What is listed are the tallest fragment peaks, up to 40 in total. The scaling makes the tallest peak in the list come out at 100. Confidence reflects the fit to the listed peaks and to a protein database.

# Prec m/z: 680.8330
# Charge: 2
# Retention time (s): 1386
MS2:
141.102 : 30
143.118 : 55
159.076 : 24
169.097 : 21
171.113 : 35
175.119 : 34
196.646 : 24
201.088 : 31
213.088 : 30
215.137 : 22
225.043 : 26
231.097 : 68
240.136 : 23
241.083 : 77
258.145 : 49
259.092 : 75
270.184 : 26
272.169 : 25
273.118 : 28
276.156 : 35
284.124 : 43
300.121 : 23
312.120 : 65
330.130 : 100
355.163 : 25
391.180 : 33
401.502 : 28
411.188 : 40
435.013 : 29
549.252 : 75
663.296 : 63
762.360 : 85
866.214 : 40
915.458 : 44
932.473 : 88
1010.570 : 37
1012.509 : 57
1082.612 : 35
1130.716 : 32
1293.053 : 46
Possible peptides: {"EEAVAVVNGTDEK": "almost certain"}
Modifications: none
Formula: C56H93N15O24
Calculated mass: 1359.6518 Da
Bond coverage: 8 of 12
Protein's organism: Madurella mycetomatis
Observed mass: 1359.651 Da
Order not shown by the fragments: A5-V6, G9-T10, E12-K13
Ion assignments: int. AV-CO at 143.118; int. GT at 159.076; int. AV at 171.113; int. EA at 201.088; a2 at 231.097; b2-H2O at 241.083; y2-H2O at 258.145; b2 at 259.092; int. NGT at 273.118; y2 at 276.156; b3-H2O at 312.120; b3 at 330.130; y3 at 391.180; b4-H2O at 411.188; y5 at 549.252; y6 at 663.296; y7 at 762.360; y9-NH3 at 915.458; y9 at 932.473

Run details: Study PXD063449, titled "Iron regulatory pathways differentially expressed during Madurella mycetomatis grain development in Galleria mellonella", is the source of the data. The analysed material came from Madurella mycetomatis. Recorded for this sample: strain: MM55; material: mycelia; treatment: iron limitation; time: 7 days; medium: iron-deplete yeast nitrogen base with glucose and glutamine, pH 6.5; extract: SDS lysate, FASP tryptic digest. Proteins were proteolysed with trypsin. How were the spectra acquired? On Q Exactive, using HCD.